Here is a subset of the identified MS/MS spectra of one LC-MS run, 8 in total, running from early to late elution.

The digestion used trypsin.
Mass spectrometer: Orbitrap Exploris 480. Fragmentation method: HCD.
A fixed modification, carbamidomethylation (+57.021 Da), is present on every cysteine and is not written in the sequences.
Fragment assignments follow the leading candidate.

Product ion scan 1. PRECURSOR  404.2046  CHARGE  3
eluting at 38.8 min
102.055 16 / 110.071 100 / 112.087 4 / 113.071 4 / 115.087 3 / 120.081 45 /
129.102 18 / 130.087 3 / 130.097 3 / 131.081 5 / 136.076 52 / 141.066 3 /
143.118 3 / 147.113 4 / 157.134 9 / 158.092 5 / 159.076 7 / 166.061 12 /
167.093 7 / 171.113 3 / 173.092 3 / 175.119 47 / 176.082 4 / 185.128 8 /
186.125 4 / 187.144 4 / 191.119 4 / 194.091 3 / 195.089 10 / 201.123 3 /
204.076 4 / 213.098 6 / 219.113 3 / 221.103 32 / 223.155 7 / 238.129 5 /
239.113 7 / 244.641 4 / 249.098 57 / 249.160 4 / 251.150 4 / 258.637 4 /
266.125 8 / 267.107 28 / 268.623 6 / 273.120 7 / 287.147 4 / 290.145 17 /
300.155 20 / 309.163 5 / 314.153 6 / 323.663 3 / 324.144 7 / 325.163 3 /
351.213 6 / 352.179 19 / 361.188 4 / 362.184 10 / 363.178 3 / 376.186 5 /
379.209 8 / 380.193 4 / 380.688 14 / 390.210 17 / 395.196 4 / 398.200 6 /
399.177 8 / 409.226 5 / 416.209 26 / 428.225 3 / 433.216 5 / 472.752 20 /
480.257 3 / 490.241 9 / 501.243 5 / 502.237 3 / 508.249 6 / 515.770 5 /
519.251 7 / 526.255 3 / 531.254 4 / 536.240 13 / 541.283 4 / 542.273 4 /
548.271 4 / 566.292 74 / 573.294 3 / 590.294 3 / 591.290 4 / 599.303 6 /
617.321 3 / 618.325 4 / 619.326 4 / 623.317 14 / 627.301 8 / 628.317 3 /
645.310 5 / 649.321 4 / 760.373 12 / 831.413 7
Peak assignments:
175.12 → y1 +R
290.15 → y2 +D
566.29 → y4 +YI
352.18 → y5(2+) +H
760.37 → y6 +G
380.69 → y6(2+)
831.41 → y7 +A
416.21 → y7(2+)
472.75 → y8(2+) +L
541.28 → y9(2+) +H
361.19 → y9(3+)
267.11 → b2 +EH
380.19 → b3 +L
508.25 → b5 +AG
645.31 → b6 +H
158.09 → y1-NH3
273.12 → y2-NH3
249.10 → b2-H2O
362.18 → b3-H2O
433.22 → b4-H2O
490.24 → b5-H2O
627.30 → b6-H2O
314.15 → b6-H2O(2+)
102.06 → a1
239.11 → a2
480.26 → a5
398.20 → parent-H2O(3+)
157.13 → int. LA-CO
167.09 → int. GH-CO
185.13 → int. LA
195.09 → int. GH
223.16 → int. HL-CO
251.15 → int. HL
266.13 → int. AGH
379.21 → int. HLAG
110.07 → immonium H
112.09 → immonium R-NH3
136.08 → immonium Y
Top hit: EHLAGHYIDR
Probability correct: 99%
Other candidates: n/a
Mods: none
Bond coverage: 8 of 9
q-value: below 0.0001

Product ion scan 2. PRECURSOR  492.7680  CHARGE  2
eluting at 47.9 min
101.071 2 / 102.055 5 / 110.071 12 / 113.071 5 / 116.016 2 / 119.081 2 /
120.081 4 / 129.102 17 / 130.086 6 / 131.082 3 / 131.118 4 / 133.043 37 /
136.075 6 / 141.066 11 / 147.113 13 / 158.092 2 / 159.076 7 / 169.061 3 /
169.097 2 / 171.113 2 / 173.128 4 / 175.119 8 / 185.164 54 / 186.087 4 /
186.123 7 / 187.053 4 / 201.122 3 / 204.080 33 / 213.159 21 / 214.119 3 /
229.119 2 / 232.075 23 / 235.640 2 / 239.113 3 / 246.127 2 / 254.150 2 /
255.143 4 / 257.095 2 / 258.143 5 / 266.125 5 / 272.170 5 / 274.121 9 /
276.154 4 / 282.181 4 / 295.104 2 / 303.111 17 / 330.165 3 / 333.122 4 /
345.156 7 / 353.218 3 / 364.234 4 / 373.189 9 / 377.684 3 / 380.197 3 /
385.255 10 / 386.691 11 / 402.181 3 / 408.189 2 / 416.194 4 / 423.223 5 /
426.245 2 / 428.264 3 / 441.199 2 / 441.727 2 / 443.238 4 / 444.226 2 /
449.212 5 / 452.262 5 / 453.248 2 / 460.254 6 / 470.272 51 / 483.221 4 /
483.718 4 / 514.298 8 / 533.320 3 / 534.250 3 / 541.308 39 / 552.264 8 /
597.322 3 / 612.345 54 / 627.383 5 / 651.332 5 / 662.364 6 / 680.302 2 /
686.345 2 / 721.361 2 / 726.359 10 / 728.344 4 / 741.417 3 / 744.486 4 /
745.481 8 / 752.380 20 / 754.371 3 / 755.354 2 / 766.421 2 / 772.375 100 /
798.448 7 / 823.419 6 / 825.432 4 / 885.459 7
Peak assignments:
175.12 → y1 +R
272.17 → y2 +P
470.27 → y4 +PT
235.64 → y4(2+)
541.31 → y5 +A
612.35 → y6 +A
772.38 → y7 +C
386.69 → y7(2+)
885.46 → y8 +L
213.16 → b2 +VL
373.19 → b3 +C
444.23 → b4 +A
158.09 → y1-NH3
255.14 → y2-NH3
452.26 → y4-H2O
453.25 → y4-NH3
754.37 → y7-H2O
755.35 → y7-NH3
377.68 → y7-H2O(2+)
185.16 → a2
169.10 → int. AP
246.13 → int. LC-CO
274.12 → int. LC
303.11 → int. CAA
345.16 → int. LCA
416.19 → int. LCAA
133.04 → immonium C(cam)
Top hit: VLCAAPTPR
Probability correct: 99%
Other candidates: n/a
Mods: only the fixed ones
Bond coverage: 7 of 8
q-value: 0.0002
Probable second peptide in the scan: CATVEFEK (2+), giving y1 147.11, b2 232.08, y2 276.15, b3 333.12, y3 423.22, y4 552.26, y5 651.33, y6 752.38, y7 823.42

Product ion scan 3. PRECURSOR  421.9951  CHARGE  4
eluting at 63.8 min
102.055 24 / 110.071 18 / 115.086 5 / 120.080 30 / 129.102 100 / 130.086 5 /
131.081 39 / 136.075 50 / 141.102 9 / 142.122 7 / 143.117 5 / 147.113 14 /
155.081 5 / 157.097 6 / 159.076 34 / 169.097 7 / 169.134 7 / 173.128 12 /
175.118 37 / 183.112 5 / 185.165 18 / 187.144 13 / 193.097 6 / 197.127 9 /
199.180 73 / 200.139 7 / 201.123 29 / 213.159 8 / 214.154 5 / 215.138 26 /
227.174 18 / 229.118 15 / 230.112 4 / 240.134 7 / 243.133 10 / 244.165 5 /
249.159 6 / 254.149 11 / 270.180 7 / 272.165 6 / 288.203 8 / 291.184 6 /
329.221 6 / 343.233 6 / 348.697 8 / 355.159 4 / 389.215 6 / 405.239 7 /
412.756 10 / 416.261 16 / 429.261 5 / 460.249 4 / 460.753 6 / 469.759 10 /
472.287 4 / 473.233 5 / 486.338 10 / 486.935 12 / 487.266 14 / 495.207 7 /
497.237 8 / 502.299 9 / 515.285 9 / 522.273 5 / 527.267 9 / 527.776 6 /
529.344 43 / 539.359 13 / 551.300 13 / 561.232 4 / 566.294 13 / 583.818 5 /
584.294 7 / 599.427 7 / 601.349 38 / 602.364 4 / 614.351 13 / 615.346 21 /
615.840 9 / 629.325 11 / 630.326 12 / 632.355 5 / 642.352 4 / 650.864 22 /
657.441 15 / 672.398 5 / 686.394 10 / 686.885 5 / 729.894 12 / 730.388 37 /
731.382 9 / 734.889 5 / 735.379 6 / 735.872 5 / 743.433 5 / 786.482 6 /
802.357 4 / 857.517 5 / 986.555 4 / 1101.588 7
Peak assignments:
175.12 → y1 +R
288.20 → y2 +L
416.26 → y3 +Q
529.34 → y4 +L
657.44 → y5 +K
329.22 → y5(2+)
786.48 → y6 +E
857.52 → y7 +A
429.26 → y7(2+)
986.56 → y8 +E
1101.59 → y9 +D
551.30 → y9(2+)
615.35 → y10(2+) +K
650.86 → y11(2+) +A
729.89 → y13(2+) +SA
486.94 → y13(3+)
227.17 → b2 +LL
642.35 → y11-NH3(2+)
199.18 → a2
230.11 → int. SAA
102.06 → immonium E
487.27 → y13(3+) M+1
Top hit: LLSAAKDEAEKLQLR
Probability correct: 99%
Other candidates: n/a
Mods: none
Bond coverage: 12 of 14
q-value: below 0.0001

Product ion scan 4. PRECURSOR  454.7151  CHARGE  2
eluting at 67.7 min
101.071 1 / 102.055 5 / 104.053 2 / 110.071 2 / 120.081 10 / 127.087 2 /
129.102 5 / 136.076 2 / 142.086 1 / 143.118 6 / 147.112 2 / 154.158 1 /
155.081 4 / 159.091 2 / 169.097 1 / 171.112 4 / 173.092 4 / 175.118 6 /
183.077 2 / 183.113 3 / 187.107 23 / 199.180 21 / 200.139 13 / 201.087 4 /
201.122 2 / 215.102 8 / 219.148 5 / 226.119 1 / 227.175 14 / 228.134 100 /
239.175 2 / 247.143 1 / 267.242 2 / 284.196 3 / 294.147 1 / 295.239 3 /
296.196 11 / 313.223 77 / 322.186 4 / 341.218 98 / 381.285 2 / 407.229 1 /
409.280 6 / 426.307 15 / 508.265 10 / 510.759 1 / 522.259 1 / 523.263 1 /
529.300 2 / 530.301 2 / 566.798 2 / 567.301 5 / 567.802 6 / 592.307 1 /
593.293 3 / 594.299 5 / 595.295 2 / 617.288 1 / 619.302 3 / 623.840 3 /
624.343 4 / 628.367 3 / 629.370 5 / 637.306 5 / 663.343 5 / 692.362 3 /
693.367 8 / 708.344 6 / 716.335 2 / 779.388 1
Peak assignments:
175.12 → y1 +R
322.19 → y2 +F
508.27 → y3 +W
637.31 → y4 +E
708.34 → y5 +A
779.39 → y6 +A
201.09 → b2 +EA
619.30 → y4-H2O
183.08 → b2-H2O
102.06 → a1
173.09 → a2
120.08 → immonium F
159.09 → immonium W
Top hit: EAAEWFR
Probability correct: 90%
Other candidates: n/a
Mods: none
Bond coverage: 6 of 6
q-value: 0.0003
Probable second peptide in the scan: DVVADLM(+15.99)K (2+), giving y1 147.11, b2 215.10, y2 294.15, y3 407.23, y4 522.26, y5 593.29, y6 692.36

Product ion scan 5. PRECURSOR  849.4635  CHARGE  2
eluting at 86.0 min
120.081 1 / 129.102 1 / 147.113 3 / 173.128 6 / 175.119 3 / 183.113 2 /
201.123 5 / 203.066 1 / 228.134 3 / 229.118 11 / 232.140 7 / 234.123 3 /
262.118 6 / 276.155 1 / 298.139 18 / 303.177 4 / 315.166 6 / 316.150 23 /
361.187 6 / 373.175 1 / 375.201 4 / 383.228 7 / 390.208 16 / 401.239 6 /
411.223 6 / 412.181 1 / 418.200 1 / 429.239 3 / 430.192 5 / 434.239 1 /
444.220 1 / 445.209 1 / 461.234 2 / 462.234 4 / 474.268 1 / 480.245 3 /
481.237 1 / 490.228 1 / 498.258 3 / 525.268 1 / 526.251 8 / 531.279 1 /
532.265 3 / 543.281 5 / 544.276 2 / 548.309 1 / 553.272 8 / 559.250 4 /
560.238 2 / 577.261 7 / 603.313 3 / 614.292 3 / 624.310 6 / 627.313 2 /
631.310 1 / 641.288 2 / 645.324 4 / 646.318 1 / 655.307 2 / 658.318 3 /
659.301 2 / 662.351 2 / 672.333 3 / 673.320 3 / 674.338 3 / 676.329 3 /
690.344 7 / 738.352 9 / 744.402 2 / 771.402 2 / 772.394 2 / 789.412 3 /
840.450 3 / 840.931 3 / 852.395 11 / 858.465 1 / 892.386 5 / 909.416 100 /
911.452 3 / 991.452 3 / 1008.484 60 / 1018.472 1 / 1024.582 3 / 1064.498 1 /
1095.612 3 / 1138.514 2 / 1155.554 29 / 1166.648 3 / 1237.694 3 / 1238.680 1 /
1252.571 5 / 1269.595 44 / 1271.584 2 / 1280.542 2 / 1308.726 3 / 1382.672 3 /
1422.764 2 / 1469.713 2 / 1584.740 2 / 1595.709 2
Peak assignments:
147.11 → y1 +K
276.16 → y2 +E
461.23 → y4 +AN
532.27 → y5 +A
603.31 → y6 +A
674.34 → y7 +A
858.47 → y9 +AL
614.29 → b5
840.45 → b7 +LL
1024.58 → b9 +AL
1095.61 → b10 +A
548.31 → b10(2+)
1166.65 → b11 +A
1237.69 → b12 +A
1308.73 → b13 +A
1422.76 → b14 +N
129.10 → y1-H2O
373.18 → y3-NH3
Top hit: VNREDLLALAAAANEK
Probability correct: 90%
Other candidates: n/a
Mods: none
Bond coverage: 9 of 15
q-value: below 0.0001
Probable second peptide in the scan: IDSINFVGNNAYSAGR (2+), giving y1 175.12, b2 229.12, y2 232.14, y3 303.18, b3 316.15, y4 390.21, y5 553.27, y6 624.31, b6 690.34, y7 738.35, b7 789.41, y8 852.40, y9 909.42, y10 1008.48, y11 1155.55, y12 1269.60, y13 1382.67, y14 1469.71, y15 1584.74

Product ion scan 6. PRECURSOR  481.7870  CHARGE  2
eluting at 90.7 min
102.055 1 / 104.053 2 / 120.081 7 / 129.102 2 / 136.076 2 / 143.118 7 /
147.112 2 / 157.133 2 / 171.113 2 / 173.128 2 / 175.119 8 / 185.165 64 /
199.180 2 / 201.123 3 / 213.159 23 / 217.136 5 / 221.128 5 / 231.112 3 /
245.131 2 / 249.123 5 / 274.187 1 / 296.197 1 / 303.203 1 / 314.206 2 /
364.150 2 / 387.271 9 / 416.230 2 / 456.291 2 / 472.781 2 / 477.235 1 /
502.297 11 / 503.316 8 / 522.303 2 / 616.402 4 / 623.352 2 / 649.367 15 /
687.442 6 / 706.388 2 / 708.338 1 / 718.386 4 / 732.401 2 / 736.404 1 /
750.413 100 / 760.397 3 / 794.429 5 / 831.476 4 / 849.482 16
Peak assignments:
175.12 → y1 +R
274.19 → y2 +V
387.27 → y3 +L
502.30 → y4 +D
649.37 → y5 +F
750.41 → y6 +T
849.48 → y7 +V
213.16 → b2 +IV
314.21 → b3 +T
732.40 → y6-H2O
831.48 → y7-H2O
296.20 → b3-H2O
185.17 → a2
472.78 → parent-H2O(2+)
173.13 → int. VT-CO
201.12 → int. VT
221.13 → int. TF-CO
231.11 → int. TF-H2O
249.12 → int. TF
364.15 → int. TFD
477.24 → int. TFDL
120.08 → immonium F
Top hit: IVTFDLVR
Probability correct: 99%
Other candidates: n/a
Mods: none
Bond coverage: 7 of 7
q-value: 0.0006

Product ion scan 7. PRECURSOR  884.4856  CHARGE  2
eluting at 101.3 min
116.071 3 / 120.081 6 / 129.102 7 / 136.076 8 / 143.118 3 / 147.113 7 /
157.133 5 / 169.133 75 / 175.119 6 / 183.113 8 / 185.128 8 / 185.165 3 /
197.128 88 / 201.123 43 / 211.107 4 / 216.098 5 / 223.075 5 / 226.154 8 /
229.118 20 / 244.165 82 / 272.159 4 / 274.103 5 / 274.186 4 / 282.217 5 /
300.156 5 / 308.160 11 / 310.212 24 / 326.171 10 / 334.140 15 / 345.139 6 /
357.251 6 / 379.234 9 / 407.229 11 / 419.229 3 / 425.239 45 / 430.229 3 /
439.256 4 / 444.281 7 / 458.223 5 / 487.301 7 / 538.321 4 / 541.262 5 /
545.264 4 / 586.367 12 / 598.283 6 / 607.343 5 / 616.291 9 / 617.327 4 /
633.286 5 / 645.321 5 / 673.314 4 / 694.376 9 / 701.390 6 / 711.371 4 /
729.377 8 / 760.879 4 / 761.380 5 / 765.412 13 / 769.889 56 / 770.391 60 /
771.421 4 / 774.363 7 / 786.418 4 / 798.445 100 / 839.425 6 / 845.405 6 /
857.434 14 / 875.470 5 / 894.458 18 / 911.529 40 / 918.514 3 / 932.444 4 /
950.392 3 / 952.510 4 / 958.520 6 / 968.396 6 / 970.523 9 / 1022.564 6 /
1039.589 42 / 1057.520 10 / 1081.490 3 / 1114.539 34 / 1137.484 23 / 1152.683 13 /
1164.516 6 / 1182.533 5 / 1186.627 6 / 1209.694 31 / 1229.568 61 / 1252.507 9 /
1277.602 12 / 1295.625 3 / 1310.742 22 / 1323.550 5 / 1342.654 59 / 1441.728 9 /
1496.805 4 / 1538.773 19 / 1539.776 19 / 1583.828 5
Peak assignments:
175.12 → y1 +R
274.19 → y2 +V
487.30 → y4 +NV
586.37 → y5 +V
701.39 → y6 +D
798.45 → y7 +P
911.53 → y8 +L
1039.59 → y9 +Q
1152.68 → y10 +L
1209.69 → y11 +G
1310.74 → y12 +T
1496.81 → y14 +GE
1583.83 → y15 +S
185.13 → b2 +IA
272.16 → b3 +S
458.22 → b5 +GE
616.29 → b7 +TG
729.38 → b8 +L
857.43 → b9 +Q
970.52 → b10 +L
1022.56 → y9-NH3
541.26 → b6-H2O
598.28 → b7-H2O
711.37 → b8-H2O
839.43 → b9-H2O
952.51 → b10-H2O
157.13 → a2
244.17 → a3
430.23 → a5
875.47 → parent-H2O(2+)
216.10 → int. ASG
274.10 → int. SGE
345.14 → int. ASGE
Top hit: IASGETGLQLPDVNVVR
Probability correct: 99%
Other candidates: n/a
Mods: none
Bond coverage: 13 of 16
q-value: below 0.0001
Probable second peptide in the scan: EVPVIDGYEASYSIPK (2+), giving y1 147.11, b2 229.12, b3 326.17, y3 357.25, b4 425.24, y4 444.28, b5 538.32, y5 607.34, y6 694.38, y7 765.41, y8 894.46, y9 1057.52, y10 1114.54, y11 1229.57, y12 1342.65, y13 1441.73, y14 1538.77

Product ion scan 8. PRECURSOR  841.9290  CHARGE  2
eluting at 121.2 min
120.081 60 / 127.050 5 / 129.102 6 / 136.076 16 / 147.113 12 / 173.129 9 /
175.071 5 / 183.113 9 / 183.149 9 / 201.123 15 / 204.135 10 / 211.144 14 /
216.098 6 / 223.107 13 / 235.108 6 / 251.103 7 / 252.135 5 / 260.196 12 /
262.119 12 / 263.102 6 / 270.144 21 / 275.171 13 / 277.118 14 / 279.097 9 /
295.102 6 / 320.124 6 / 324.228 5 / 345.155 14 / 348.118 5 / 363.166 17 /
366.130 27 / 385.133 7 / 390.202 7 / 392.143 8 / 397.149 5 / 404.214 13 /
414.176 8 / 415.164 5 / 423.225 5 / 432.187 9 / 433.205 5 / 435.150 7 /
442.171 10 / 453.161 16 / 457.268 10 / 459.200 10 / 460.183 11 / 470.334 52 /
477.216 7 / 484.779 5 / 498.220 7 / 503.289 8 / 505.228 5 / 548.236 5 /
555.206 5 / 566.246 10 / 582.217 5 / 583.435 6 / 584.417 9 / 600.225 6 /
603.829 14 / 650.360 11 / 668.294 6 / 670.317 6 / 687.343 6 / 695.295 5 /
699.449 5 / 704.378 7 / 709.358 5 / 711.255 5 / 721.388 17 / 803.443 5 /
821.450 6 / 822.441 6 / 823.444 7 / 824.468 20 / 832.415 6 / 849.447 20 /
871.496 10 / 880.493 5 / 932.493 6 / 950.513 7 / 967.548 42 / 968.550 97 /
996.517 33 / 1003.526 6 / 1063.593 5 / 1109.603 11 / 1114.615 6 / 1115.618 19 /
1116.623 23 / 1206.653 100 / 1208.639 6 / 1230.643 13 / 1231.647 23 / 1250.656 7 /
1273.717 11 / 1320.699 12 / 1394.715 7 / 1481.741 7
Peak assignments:
147.11 → y1 +K
204.14 → y2 +G
275.17 → y3 +A
404.21 → y4 +E
721.39 → y7 +AFV
849.45 → y8 +Q
996.52 → y9 +F
1109.60 → y10 +L
1206.65 → y11 +P
603.83 → y11(2+)
1320.70 → y12 +N
262.12 → b3 +GGF
363.17 → b4 +T
687.34 → b7 +NPL
129.10 → y1-H2O
832.42 → y8-NH3
345.16 → b4-H2O
459.20 → b5-H2O
460.18 → b5-NH3
670.32 → b7-NH3
704.38 → int. PLFQAF
120.08 → immonium F
Top hit: GGFTNPLFQAFVEAGK
Probability correct: 99%
Other candidates: n/a
Mods: none
Bond coverage: 11 of 15
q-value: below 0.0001